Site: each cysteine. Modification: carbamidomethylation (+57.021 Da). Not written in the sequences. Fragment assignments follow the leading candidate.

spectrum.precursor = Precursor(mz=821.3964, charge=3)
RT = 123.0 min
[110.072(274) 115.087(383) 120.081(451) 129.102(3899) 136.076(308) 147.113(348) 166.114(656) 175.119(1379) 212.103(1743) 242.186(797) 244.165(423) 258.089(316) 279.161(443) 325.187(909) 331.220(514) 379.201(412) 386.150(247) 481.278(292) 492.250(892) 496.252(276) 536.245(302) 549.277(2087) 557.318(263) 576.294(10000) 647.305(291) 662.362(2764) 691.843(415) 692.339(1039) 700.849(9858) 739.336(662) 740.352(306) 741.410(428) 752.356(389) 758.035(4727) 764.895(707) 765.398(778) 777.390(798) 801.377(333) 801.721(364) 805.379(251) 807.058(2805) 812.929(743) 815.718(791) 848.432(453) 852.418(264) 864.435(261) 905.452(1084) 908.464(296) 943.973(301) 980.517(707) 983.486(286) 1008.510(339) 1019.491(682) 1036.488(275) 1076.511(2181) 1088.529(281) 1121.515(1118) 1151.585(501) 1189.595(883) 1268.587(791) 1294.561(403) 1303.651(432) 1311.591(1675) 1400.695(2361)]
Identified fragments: F immonium at 120.081, y2^2 at 166.114, y1 at 175.119, y4^2 at 279.161, y2 at 331.220, y6^2 at 379.201, internal-PCQ at 386.150, y8^2 at 492.250, y4 at 557.318, y10^2 at 576.294, y21^3 at 758.035, p-NH3^3 at 815.718, y16-NH3^2 at 864.435, y17^2 at 908.464, y18^2 at 943.973, y8 at 983.486, y10 at 1151.585, b12-NH3 at 1294.561, b12 at 1311.591
What it could be:
  (carb)-FPCQAAARPGPDPAPEAEPERR - 90%
Mods: carbamylation on the N-terminus | Chemical formula: C104H160N34O34S | Theoretical neutral mass: 2461.1557 Da | Bond coverage: 9 of 21

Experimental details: The sample was taken from Homo sapiens. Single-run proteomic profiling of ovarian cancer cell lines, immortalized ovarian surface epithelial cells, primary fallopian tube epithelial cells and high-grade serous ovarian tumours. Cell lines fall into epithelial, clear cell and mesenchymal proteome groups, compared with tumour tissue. Experimental condition: material: cell line; strain: SNU119. Protease used: trypsin. Ion dissociation was performed by HCD.